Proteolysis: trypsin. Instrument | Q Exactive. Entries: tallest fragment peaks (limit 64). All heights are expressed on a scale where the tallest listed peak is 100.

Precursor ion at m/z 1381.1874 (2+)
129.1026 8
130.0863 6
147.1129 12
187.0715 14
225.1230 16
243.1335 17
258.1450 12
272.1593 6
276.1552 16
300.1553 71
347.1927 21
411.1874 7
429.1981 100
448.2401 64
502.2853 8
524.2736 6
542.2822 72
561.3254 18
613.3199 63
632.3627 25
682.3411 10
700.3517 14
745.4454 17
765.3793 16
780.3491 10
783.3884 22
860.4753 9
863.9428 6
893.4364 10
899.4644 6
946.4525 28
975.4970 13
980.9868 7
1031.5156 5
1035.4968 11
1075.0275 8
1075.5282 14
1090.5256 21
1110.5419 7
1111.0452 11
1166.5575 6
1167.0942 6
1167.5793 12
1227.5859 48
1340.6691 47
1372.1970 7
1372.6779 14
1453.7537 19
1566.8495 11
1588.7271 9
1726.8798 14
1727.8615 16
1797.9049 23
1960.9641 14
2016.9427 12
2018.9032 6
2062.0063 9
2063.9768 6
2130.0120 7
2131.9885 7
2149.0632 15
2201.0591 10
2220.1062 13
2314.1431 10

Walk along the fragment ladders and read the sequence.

Neutral mass 2760.360 Da (precursor m/z 1381.1874, 2+).

The y-ion series, read from the C-terminus, with a start of 19.018 (water plus a proton):
y1 147.1129: +128.0951 = K
y2 276.1552: +129.0423 = E
y3 347.1927: +71.0375 = A
y4 448.2401: +101.0474 = T
y5 561.3254: +113.0853 = L/I
y6 632.3627: +71.0373 = A
y7 745.4454: +113.0827 = L/I
y8 860.4753: +115.0299 = D
y9 975.4970: +115.0217 = D
y10 1090.5256: +115.0286 = D
y11 1227.5859: +137.0603 = H
y12 1340.6691: +113.0832 = L/I
y13 1453.7537: +113.0846 = L/I
y14 1566.8495: +113.0958 = L/I
y15 1726.8798: +160.0303 = C(+57.02)
y16 1797.9049: +71.0251 = A
y17 1960.9641: +163.0592 = Y
y18 2062.0063: +101.0422 = T
End of the y ladder to MH+: 699.36 = an open gap

Reading from the N-terminal end, the b series starts at a proton (1.007):
b2 243.1335: +242.1262 = a gap (could be E + L/I, or K + N, in either order)
b3 300.1553: +57.0218 = G
b4 429.1981: +129.0428 = E
b5 542.2822: +113.0841 = L/I
b6 613.3199: +71.0377 = A
b7 700.3517: +87.0318 = S
b 1035.4968: +335.1451 = an open gap
b 2130.0120: +1094.5152 = an open gap
b 2201.0591: +71.0471 = A
b 2314.1431: +113.0840 = L/I

So far the sequence reads (242.1262 Da)GELASTYAC(cam)LLLHDDDLALTAEK, with masses in place of the unread parts. Read L as L or I.

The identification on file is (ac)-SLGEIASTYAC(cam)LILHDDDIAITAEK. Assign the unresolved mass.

- (ac)-SL: calculated 242.127, observed 242.1262
The peptide's calculated mass is 2760.353 Da.

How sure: firm, 99%
Peak identities: 129.1026 is y1-H2O | 130.0863 is y1-NH3 | 147.1129 is y1 | 187.0715 is internal GE | 225.1230 is b2-H2O | 243.1335 is b2 | 258.1450 is y2-H2O | 272.1593 is a3 | 276.1552 is y2 | 300.1553 is b3 | 347.1927 is y3 | 411.1874 is b4-H2O | 429.1981 is b4 | 448.2401 is y4 | 524.2736 is b5-H2O | 542.2822 is b5 | 561.3254 is y5 | 613.3199 is b6 | 632.3627 is y6 | 682.3411 is b7-H2O | 700.3517 is b7 | 745.4454 is y7 | 783.3884 is b8-H2O | 860.4753 is y8 | 863.9428 is y15++ | 899.4644 is y16++ | 946.4525 is b9-H2O | 975.4970 is y9 | 980.9868 is y17++ | 1031.5156 is y18++ | 1035.4968 is b10 | 1075.0275 is y19++ | 1075.5282 is y19++ isotope | 1090.5256 is y10 | 1110.5419 is y20++ | 1111.0452 is y20++ isotope | 1167.0942 is y21++ | 1227.5859 is y11 | 1340.6691 is y12 | 1372.6779 is precursor-NH3++ | 1453.7537 is y13 | 1566.8495 is y14 | 1726.8798 is y15 | 1797.9049 is y16 | 1960.9641 is y17 | 2016.9427 is b18 | 2062.0063 is y18 | 2130.0120 is b19 | 2149.0632 is y19 | 2201.0591 is b20 | 2220.1062 is y20 | 2314.1431 is b21